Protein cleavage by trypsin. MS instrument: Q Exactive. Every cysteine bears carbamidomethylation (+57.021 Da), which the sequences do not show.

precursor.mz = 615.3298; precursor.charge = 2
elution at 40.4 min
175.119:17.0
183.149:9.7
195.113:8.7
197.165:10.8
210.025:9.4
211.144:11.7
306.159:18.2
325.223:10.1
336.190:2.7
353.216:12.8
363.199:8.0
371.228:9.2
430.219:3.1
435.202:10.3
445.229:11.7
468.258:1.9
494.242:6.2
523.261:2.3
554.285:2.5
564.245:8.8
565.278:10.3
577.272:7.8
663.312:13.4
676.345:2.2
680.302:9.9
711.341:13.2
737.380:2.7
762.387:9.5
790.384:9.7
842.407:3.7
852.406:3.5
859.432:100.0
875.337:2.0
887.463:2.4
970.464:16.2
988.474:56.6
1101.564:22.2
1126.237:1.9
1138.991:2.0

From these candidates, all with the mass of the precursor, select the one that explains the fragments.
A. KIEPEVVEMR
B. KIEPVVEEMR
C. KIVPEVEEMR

Option B: KIEPVVEEMR. Matched ions (b and y): 9 for A, 11 for B and 7 for C.

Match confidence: very strong, 99%
Explained peaks:
175.119 → y1+
306.159 → y2+
353.216 → b3-H2O+
371.228 → b3+
430.219 → y7++
435.202 → y3+
554.285 → internal PVVEE
564.245 → y4+
663.312 → y5+
762.387 → y6+
842.407 → y7-NH3+
859.432 → y7+
970.464 → y8-H2O+
988.474 → y8+
1101.564 → y9+